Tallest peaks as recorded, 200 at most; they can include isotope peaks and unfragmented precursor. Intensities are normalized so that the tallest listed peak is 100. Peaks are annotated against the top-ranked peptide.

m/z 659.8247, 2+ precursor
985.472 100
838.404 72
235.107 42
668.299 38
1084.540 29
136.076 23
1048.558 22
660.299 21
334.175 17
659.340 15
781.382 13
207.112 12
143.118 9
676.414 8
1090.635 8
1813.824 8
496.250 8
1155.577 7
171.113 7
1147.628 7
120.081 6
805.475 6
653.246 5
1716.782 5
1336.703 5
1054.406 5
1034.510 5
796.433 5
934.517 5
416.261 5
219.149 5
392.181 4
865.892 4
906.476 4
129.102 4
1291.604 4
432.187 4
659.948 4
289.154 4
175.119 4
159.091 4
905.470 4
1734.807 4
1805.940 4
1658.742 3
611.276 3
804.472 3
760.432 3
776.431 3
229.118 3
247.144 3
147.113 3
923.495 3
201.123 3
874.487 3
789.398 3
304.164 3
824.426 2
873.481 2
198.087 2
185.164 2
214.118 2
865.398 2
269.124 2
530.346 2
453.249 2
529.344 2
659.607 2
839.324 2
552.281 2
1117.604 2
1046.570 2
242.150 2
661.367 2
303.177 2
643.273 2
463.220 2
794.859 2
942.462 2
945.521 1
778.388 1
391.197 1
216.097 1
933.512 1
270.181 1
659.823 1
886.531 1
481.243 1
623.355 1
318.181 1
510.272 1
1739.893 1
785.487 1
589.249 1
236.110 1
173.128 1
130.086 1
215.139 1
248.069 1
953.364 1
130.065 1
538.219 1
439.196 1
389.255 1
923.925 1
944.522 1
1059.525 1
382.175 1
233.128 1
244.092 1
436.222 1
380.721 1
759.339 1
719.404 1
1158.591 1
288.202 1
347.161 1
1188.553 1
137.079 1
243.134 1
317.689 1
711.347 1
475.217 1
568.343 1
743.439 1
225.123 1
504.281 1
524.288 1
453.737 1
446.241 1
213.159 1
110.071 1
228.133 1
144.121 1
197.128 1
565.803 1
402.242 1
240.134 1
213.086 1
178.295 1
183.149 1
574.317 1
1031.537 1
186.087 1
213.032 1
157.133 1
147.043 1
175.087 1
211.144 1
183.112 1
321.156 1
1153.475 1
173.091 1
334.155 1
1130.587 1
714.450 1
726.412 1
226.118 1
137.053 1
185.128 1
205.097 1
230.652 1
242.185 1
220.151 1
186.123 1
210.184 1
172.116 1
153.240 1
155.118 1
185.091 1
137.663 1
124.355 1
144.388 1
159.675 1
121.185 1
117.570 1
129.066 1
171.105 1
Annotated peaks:
m/z 120.081: imm F
m/z 136.076: imm Y
m/z 137.079: imm Y iso1
m/z 143.118: internal AV-CO
m/z 144.121: internal AV-CO iso1
m/z 171.113: internal AV
m/z 172.116: internal AV iso1
m/z 175.119: y1
m/z 205.097: internal FG
m/z 207.112: a2
m/z 219.149: internal VF-CO
m/z 220.151: internal VF-CO iso1
m/z 228.133: internal GLG
m/z 235.107: b2
m/z 236.110: b2 iso1
m/z 247.144: internal VF
m/z 304.164: internal VFG
m/z 318.181: internal AVF
m/z 321.156: y2-NH3
m/z 334.175: b3
m/z 391.197: y7(2+)
m/z 453.249: a4
m/z 481.243: b4
m/z 496.250: y4
m/z 611.276: y5
m/z 659.823: precursor(2+)
m/z 668.299: y6
m/z 781.382: y7
m/z 838.404: y8
m/z 985.472: y9
m/z 1084.540: y10
m/z 1155.577: y11
Interpretation: YAVFGLGDSAYR
Match confidence: 0.99
Modified residues: none
Elemental formula: C61H87N15O18
Theoretical neutral mass: 1317.6354 Da
Precursor mass error: -0.4 ppm
Explained intensity: 57%
Cleavages seen: 9 of 11
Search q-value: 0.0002
Species: Mus musculus
Residues the ladder does not order: S9-Y11

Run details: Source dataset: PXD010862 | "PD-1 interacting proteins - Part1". Sample origin: Mus musculus. The sample: material: CD4+ effector T cells; extract: Strep-Tactin affinity purification of PD-1 complexes. The peptides result from digestion with trypsin. Instrument used: Orbitrap Fusion Lumos. Peaks come from MaxQuant's processed lists, in which most multiply charged fragments are given as 1+.